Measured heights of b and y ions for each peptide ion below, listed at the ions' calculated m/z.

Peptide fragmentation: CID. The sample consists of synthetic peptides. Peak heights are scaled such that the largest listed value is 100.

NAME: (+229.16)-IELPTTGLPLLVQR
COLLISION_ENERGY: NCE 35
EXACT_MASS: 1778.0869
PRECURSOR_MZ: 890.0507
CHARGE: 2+
#mz;RA [%];assignment
343.254;12;b1
402.246;1;y3
472.297;55;b2
515.330;1;y4
585.381;36;b3
682.434;2;b4
725.467;15;y6
783.481;3;b5
838.551;3;y7
895.572;4;y8
941.551;9;b7
996.620;5;y9
1054.635;20;b8
1097.668;5;y10
1151.687;1;b9
1194.720;100;y11
1264.771;4;b10
1307.805;21;y12
1377.855;3;b11
1436.847;18;y13
1476.924;3;b12
1604.982;3;b13
$$$$

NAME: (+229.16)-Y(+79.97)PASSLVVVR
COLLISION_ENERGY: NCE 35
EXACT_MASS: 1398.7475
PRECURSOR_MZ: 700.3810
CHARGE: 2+
#mz;RA [%];assignment
274.187;6;y2
373.256;13;y3
415.758;1;y8^2+
464.285;5;y9^2+
472.324;14;y4
473.200;55;b1
570.253;1;b2
585.408;8;y5
641.290;8;b3
672.440;8;y6
728.322;2;b4
759.472;7;y7
815.354;4;b5
830.509;2;y8
927.562;100;y9
928.438;47;b6
1027.506;27;b7
1126.575;20;b8
1225.643;22;b9
$$$$

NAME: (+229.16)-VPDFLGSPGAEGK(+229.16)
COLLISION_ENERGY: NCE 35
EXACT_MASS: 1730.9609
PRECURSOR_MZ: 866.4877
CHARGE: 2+
#mz;RA [%];assignment
329.239;47;b1
376.276;6;y1
394.229;1;y6^2+
433.297;24;y2
541.318;63;b3
562.340;9;y3
633.377;4;y4
688.387;13;b4
690.398;7;y5
702.372;24;y12^2+
787.451;83;y6
801.471;18;b5
874.483;10;y7
931.505;44;y8
945.524;24;b7
1042.577;1;b8
1044.589;14;y9
1099.599;2;b9
1170.636;4;b10
1191.657;59;y10
1299.678;13;b11
1306.684;2;y11
1356.700;1;b12
1403.737;100;y12
$$$$

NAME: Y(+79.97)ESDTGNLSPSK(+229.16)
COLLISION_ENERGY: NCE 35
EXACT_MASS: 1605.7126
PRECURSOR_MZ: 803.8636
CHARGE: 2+
#mz;RA [%];assignment
373.080;7;b2
376.276;19;y1
460.112;3;b3
463.308;5;y2
516.798;2;y8^2+
560.361;100;y3
574.311;4;y9^2+
575.138;5;b4
617.827;16;y10^2+
647.393;80;y4
676.186;12;b5
682.349;4;y11^2+
733.208;12;b6
760.477;33;y5
847.251;7;b7
874.520;5;y6
931.541;11;y7
960.335;33;b8
1032.589;11;y8
1047.367;30;b9
1147.616;4;y9
1231.451;3;b11
$$$$

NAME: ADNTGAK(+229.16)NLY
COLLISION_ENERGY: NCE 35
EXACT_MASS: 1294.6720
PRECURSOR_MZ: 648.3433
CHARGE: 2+
#mz;RA [%];assignment
295.165;4;y2
301.114;1;b3
402.162;5;b4
409.208;5;y3
444.243;1;b7^2+
447.766;3;y6^2+
459.183;3;b5
498.290;5;y7^2+
501.264;8;b8^2+
530.221;5;b6
555.311;14;y8^2+
557.806;100;b9^2+
612.825;5;y9^2+
766.466;22;y4
837.503;9;y5
887.478;26;b7
894.525;27;y6
995.572;4;y7
1001.521;7;b8
$$$$

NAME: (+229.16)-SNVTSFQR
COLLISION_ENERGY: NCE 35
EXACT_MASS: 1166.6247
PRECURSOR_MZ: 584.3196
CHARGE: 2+
#mz;RA [%];assignment
175.119;27;y1
269.143;14;y4^2+
303.178;9;y2
317.202;22;b1
431.245;43;b2
450.246;11;y3
530.314;75;b3
537.278;24;y4
631.361;70;b4
638.326;45;y5
718.393;91;b5
737.394;31;y6
851.437;47;y7
865.462;65;b6
993.520;100;b7
$$$$

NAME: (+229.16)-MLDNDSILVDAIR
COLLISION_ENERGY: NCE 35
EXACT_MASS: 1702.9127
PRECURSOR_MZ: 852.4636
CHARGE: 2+
#mz;RA [%];assignment
288.203;1;y2
359.240;59;y3
361.211;22;b1
400.255;2;y7^2+
474.295;22;b2
501.285;7;y9^2+
573.336;5;y5
589.322;100;b3
615.820;4;y11^2+
686.420;13;y6
703.365;9;b4
799.504;6;y7
818.392;93;b5
886.536;97;y8
905.424;16;b6
1001.563;12;y9
1018.508;31;b7
1115.605;87;y10
1131.592;23;b8
1230.632;40;y11
1343.717;27;y12
1345.687;66;b10
1416.724;10;b11
1529.808;15;b12
$$$$

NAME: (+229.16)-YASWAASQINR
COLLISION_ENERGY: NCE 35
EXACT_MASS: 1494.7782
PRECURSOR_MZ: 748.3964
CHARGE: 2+
#mz;RA [%];assignment
289.162;4;y2
344.690;2;y6^2+
393.234;54;b1
402.246;5;y3
464.271;46;b2
473.249;21;y8^2+
530.305;12;y4
551.303;46;b3
552.283;5;y10^2+
617.337;27;y5
688.374;38;y6
737.382;32;b4
759.411;38;y7
808.419;45;b5
879.456;52;b6
945.490;50;y8
966.488;20;b7
1032.522;70;y9
1094.547;25;b8
1103.559;100;y10
1207.631;20;b9
1321.674;25;b10
$$$$

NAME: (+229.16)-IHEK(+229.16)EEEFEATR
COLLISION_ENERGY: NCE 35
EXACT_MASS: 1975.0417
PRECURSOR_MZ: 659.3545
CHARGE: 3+
#mz;RA [%];assignment
238.627;1;y4^2+
240.660;1;b2^2+
276.167;2;y2
343.254;21;b1
347.204;24;y3
376.682;6;y6^2+
476.246;1;y4
480.313;11;b2
483.810;9;b4^2+
505.725;2;y8^2+
548.332;36;b5^2+
609.356;23;b3
612.853;29;b6^2+
623.315;18;y5
677.374;33;b7^2+
684.354;36;y9^2+
748.875;6;y10^2+
750.909;9;b8^2+
752.357;18;y6
815.430;86;b9^2+
817.405;100;y11^2+
850.948;27;b10^2+
881.400;14;y7
901.472;28;b11^2+
1010.443;7;y8
1629.852;1;b9
$$$$

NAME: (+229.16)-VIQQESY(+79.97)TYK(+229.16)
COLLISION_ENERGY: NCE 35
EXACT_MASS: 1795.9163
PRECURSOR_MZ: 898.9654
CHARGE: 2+
#mz;RA [%];assignment
329.239;73;b1
376.276;53;y1
442.323;79;b2
485.728;2;y5^2+
539.339;32;y2
570.381;72;b3
614.278;1;y7^2+
640.387;34;y3
698.440;61;b4
734.850;4;y9^2+
827.482;100;b5
883.416;19;y4
914.514;17;b6
970.448;88;y5
1099.491;3;y6
1157.544;13;b7
1227.550;2;y7
1258.592;21;b8
1421.655;25;b9
1468.692;69;y9
$$$$